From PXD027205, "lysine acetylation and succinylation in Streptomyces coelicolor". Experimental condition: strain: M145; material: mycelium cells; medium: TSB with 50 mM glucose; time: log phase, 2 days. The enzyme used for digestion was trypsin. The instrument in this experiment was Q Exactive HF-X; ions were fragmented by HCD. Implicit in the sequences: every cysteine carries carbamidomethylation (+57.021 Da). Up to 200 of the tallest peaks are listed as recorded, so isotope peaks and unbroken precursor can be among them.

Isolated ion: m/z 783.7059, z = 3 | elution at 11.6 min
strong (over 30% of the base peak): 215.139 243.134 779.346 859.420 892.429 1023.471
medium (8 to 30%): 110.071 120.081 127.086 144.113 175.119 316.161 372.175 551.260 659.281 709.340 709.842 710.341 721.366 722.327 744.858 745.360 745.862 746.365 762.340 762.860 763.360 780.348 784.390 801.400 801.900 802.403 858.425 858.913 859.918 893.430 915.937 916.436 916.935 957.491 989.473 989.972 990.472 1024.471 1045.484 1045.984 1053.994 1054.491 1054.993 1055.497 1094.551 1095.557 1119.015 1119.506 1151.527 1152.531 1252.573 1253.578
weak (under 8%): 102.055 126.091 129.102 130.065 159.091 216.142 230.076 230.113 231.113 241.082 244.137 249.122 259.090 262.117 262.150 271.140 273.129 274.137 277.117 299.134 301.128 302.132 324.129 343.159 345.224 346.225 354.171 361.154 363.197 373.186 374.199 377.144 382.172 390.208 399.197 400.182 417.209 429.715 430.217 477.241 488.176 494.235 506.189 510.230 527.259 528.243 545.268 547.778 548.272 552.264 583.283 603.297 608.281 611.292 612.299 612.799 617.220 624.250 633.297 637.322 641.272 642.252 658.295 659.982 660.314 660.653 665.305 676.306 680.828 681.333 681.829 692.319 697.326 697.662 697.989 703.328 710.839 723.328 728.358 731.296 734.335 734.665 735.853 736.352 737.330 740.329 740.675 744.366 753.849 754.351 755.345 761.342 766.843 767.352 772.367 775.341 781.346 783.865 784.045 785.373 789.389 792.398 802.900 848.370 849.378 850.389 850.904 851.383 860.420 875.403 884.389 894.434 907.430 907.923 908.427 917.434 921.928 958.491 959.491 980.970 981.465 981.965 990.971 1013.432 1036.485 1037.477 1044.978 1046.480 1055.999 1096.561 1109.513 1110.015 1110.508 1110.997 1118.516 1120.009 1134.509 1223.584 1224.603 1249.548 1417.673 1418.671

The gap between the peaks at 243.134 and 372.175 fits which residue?
The peaks are 129.041 apart, matching glutamate (E) with residue mass 129.043.

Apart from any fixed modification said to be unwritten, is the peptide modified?
Yes; acetylation on K15.

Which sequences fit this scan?
1. IEEFNDLAGHEHVHK[+42.0106]GMTSR - 99%

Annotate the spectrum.
y1+ (175.119); y2+ (262.150); y3+ (363.197); y4+ (494.235); y5+ (551.260); y6+ (721.366); y7+ (858.425); y7++ (429.715); y8+ (957.491); y9+ (1094.551); y9++ (547.778); y10+ (1223.584); y10++ (612.299); y11++ (680.828); y12+ (1417.673); y12++ (709.340); y13++ (744.858); y14++ (801.400); y15++ (858.913); y16++ (915.937); y17+++ (659.982); y18++ (1053.994); y19++ (1118.516); b2+ (243.134); b3+ (372.175); y10-H2O++ (603.297); y13-H2O++ (735.853); y13-NH3++ (736.352); y14-H2O++ (792.398); y16-NH3++ (907.430); y18-H2O++ (1044.978); y18-NH3++ (1045.484); y19-H2O++ (1109.513); a2+ (215.139); int. GHE (324.129); int. NDL (343.159); int. FND (377.144); int. EFND (506.189); E immonium (102.055); H immonium (110.071); F immonium (120.081); K(ac)-NH3 immonium (126.091); a2+ isotope (216.142); b2+ isotope (244.137); y7++ isotope (430.217); y5+ isotope (552.264); y10++ isotope (612.799); y17+++ isotope (660.314); y17+++ 2nd isotope (660.653); y11++ isotope (681.333); y11++ 2nd isotope (681.829); y12++ isotope (709.842); y12++ 2nd isotope (710.341); y12++ 3rd isotope (710.839); y13++ isotope (745.360); y13++ 2nd isotope (745.862); y13++ 3rd isotope (746.365); y14++ isotope (801.900); y14++ 2nd isotope (802.403); y14++ 3rd isotope (802.900); y16-NH3++ isotope (907.923); y16-NH3++ 2nd isotope (908.427); y16++ isotope (916.436); y16++ 2nd isotope (916.935); y16++ 3rd isotope (917.434); y8+ isotope (958.491); y8+ 2nd isotope (959.491); y18-NH3++ isotope (1045.984); y18-NH3++ 2nd isotope (1046.480); y18++ isotope (1054.491); y18++ 2nd isotope (1054.993); y18++ 3rd isotope (1055.497); y9+ isotope (1095.557); y9+ 2nd isotope (1096.561); y19-H2O++ isotope (1110.015); y19-H2O++ 2nd isotope (1110.508); y12+ isotope (1418.671)